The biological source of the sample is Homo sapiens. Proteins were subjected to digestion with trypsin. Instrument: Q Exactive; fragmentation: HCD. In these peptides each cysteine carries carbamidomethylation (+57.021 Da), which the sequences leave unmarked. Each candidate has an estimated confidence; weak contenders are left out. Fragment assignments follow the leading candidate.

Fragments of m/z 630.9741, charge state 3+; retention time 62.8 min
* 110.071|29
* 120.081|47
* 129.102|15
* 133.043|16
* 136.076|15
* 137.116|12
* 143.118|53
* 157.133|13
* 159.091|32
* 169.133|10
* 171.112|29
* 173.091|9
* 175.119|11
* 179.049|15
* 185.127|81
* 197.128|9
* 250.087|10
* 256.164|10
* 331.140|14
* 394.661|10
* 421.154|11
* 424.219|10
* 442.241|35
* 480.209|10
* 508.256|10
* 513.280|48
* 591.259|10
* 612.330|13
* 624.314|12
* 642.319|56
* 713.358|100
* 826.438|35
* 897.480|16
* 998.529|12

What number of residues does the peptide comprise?
It contains 17 residues.

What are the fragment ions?
185.127 y1 +R[Label:13C(6)15N(4)], 256.164 y2 +A, 442.241 y3 +W, 513.280 y4 +A, 642.319 y5 +E, 713.358 y6 +A, 826.438 y7 +I, 897.480 y8 +A, 998.529 y9 +T, 171.112 b2 +AV, 331.140 b3 +C, 591.259 b5 +M[Oxidation]L, 624.314 y5-H2O, 143.118 a2, 173.091 int. TA, 421.154 int. CM[Oxidation]L, 133.043 imm. C(cam), 159.091 imm. W

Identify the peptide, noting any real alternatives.
* AVCM[Oxidation]LSNTTAIAEAWAR[Label:13C(6)15N(4)]	99%

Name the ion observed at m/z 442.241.
mz=442.241; ion=y3; description=the last 3 residues (WAR), charge 1+

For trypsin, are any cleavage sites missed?
Missed cleavages: none.